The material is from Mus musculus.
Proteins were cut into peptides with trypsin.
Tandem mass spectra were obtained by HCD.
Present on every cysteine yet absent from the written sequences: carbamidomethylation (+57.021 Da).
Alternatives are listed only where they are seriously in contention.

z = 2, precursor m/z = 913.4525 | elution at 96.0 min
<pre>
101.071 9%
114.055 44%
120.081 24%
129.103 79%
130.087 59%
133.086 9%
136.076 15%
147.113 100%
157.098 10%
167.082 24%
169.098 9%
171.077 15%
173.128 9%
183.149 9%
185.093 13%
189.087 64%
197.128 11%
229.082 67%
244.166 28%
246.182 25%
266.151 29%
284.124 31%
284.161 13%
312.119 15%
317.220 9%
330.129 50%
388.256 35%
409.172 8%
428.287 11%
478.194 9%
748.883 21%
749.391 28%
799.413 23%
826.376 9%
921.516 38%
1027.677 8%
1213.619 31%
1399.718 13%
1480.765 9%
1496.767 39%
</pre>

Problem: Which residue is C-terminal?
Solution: Lysine (K)

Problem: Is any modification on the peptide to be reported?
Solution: Yes. On the peptide: acetylation on the N-terminus.

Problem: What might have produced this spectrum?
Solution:
  [+42.0106]-ADTPSVYETRFEAAVK (0.99)

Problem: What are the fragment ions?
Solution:
- y1, 147.113
- y2, 246.182
- y3, 317.220
- y4, 388.256
- y8, 921.516
- y10, 1213.619
- y12, 1399.718
- y13, 1496.767
- y13^2+, 748.883
- y14^2+, 799.413
- b1, 114.055
- b2, 229.082
- b3, 330.129
- y1-18, 129.103
- y1-17, 130.087
- b3-18, 312.119
- b4-18, 409.172
- internal PS-28, 157.098
- internal PS-18, 167.082
- internal PS, 185.093
- internal PSV-18, 266.151
- internal PSV, 284.161
- immonium F, 120.081
- immonium Y, 136.076
- y13^2+ isotope, 749.391

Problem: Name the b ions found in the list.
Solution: b1, b2 and b3.

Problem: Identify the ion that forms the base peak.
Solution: The ion at m/z 147.113 is y1, corresponding to the last residue (K), charge 1+.